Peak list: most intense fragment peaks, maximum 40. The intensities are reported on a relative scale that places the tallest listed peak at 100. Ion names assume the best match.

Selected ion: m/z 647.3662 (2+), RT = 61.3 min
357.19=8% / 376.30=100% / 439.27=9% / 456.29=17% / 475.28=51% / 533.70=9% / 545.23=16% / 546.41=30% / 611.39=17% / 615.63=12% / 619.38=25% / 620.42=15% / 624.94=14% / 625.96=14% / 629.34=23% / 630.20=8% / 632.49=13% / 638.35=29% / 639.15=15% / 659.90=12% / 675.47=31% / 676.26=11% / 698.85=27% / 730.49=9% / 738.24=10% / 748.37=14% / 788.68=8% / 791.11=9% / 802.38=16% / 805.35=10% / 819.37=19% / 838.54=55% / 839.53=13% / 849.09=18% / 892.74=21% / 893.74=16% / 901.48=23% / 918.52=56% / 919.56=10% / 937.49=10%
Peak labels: y1 +K(tmt) at 376.30, y2 +V at 475.28, y3 +A at 546.41, y4 +E at 675.47, y5 +Y at 838.54, y6 +V at 937.49, b3 +LNE at 357.19, b4 +V at 456.29, b5 +Y at 619.38, b6 +E at 748.37, b7 +A at 819.37, b8 +V at 918.52, b4-NH3 at 439.27, b7-NH3 at 802.38, b8-NH3 at 901.48, prec-H2O^2 at 638.35, y5 M+1 at 839.53
Possible peptides:
  LNEVYEAVK(tmt) | confident, 99%
Mass error: -0.0 ppm | Intensity explained: 61% | Protein match: Protein polybromo-1 (PBRM1, Q86U86) | Neutral mass: 1292.718 Da | Stretches of unproven order: L1-E3

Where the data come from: The specimen is from Homo sapiens. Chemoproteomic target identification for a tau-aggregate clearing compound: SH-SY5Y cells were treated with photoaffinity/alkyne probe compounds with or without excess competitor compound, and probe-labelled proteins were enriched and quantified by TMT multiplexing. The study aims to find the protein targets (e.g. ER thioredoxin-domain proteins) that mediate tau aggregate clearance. Sample conditions: strain: SH-SY5Y; material: cell lysate; extract: streptavidin enrichment of probe-labelled proteins. The peptides come from proteins digested with trypsin. MS2 spectra: CID, acquired on Orbitrap Fusion Lumos. Fragment masses are of low resolution, good to about 0.5 m/z.